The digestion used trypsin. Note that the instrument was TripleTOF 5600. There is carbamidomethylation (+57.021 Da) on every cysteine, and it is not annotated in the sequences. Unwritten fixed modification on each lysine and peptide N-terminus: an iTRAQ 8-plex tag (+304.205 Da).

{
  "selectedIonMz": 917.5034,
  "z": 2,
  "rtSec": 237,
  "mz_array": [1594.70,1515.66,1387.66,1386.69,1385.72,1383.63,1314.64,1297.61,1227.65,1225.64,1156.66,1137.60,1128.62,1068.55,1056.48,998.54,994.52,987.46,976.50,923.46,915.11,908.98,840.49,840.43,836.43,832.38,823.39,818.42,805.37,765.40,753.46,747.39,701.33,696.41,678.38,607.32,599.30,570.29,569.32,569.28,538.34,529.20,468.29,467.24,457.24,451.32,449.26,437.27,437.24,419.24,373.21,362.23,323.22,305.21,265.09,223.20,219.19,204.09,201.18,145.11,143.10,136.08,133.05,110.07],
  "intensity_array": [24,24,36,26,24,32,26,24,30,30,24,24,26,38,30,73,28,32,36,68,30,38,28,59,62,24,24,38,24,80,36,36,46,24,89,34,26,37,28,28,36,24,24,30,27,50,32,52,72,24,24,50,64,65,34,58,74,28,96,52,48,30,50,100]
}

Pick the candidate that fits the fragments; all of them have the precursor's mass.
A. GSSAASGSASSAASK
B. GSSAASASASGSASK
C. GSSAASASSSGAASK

Answer: B
Tally of matched b and y ions: 8 for A, 13 for B and 11 for C.

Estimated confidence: 0.99
Peak identities:
b1 362.23
b2 449.26
y1 451.32
y2 538.34
y10-NH3^2+ 570.29
b5 678.38
y4 696.41
b6-H2O 747.39
b6 765.40
b7-H2O 818.42
b7 836.43
p-NH3^2+ 908.98
b8 923.46
b9-H2O 976.50
b9 994.52
y8 998.54
y11 1227.65
y13 1385.72